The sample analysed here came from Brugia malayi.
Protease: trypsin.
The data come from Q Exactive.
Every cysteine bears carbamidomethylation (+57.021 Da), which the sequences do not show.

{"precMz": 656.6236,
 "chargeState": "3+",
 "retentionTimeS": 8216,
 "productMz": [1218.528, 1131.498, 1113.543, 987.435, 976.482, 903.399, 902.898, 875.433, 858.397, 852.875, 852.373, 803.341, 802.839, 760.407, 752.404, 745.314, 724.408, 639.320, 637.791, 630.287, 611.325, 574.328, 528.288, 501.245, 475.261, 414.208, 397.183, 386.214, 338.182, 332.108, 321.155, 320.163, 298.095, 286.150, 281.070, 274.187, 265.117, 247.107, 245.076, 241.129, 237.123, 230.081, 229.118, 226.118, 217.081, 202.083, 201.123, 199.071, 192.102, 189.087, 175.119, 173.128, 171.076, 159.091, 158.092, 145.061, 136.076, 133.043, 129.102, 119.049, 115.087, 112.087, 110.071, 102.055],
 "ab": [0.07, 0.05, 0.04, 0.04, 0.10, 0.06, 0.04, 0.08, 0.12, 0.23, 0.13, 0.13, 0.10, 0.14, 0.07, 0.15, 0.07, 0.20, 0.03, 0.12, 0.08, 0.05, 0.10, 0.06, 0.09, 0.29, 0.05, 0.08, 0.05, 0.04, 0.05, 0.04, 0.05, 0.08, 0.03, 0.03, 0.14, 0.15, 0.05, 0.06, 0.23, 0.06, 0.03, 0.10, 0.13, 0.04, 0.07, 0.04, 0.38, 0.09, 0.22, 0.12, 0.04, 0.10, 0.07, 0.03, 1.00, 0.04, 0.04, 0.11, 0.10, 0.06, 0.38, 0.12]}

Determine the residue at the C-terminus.
Residue: arginine (R).

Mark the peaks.
175.119 → y1
274.187 → y2
475.261 → y4
574.328 → y5
760.407 → y6
875.433 → y7
976.482 → y8
1113.543 → y9
802.839 → y13++
852.373 → y14++
902.898 → y15++
265.117 → b2
158.092 → y1-NH3
247.107 → b2-H2O
237.123 → a2
173.128 → internal TV-CO
189.087 → internal SE-CO
199.071 → internal SE-H2O
201.123 → internal TV
202.083 → internal SN
217.081 → internal SE
245.076 → internal ED
298.095 → internal CH
332.108 → internal SED
102.055 → Imm-E
110.071 → Imm-H
112.087 → Imm-R-NH3
133.043 → Imm-C(cam)
136.076 → Imm-Y
159.091 → Imm-W
803.341 → y13++ M+1
852.875 → y14++ M+1
903.399 → y15++ M+1

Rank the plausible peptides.
YTVSEDCHTDWVSNVR
Match probability: 0.99
Could also be: none
Likely interfering peptide: REQPQLSGSELDEYYR [z=3] - b2 286.150, y2 338.182, b3 414.208, y3 501.245, y4 630.287, b5 639.320, y5 745.314, b6 752.404, y6 858.397, y7 987.435, y9 1131.498, y10 1218.528